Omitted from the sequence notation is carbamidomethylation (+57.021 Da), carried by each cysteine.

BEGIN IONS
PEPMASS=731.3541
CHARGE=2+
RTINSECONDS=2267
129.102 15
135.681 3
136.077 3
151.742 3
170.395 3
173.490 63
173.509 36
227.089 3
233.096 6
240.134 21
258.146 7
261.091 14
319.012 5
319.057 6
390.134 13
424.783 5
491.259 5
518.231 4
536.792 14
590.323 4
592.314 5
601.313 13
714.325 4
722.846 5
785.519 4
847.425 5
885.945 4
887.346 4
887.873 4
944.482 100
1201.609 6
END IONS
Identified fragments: a2 233.096 | int. EK-18 240.134 | int. EK 258.146 | b2 261.091 | b3 390.134 | y4 491.259 | b4 518.231 | y9^2+ 536.792 | y5 590.323 | y10-18^2+ 592.314 | y10^2+ 601.313 | prec-17^2+ 722.846 | y7 847.425 | y8 944.482 | y10 1201.609
Best match: MEEKPQEVQTSR
Certainty: 99%
Elemental formula: C59H100N18O23S; Share of listed intensity explained: 57%; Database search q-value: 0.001; From protein: NAD-dependent protein deacetylase sirtuin-1 (SIRT1, Q96EB6); Protein positions: 575-586; Organism: Homo sapiens; Measured neutral mass: 1460.694 Da; Termini: one end was not made by the enzyme; Residues the ladder does not order: M1-E2, Q6-E7, Q9-R12

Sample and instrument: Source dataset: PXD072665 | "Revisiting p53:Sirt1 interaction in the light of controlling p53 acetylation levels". Organism(s): Homo sapiens. Experimental condition: material: recombinant acetylated p53 with Sirt1; genotype: p53 wild type (tetrameric), acetylated by p300; treatment: Sirt1 deacetylation with NAD+; time: 0 min after Sirt1 addition; extract: ArgC digest. Fragmentation type: HCD.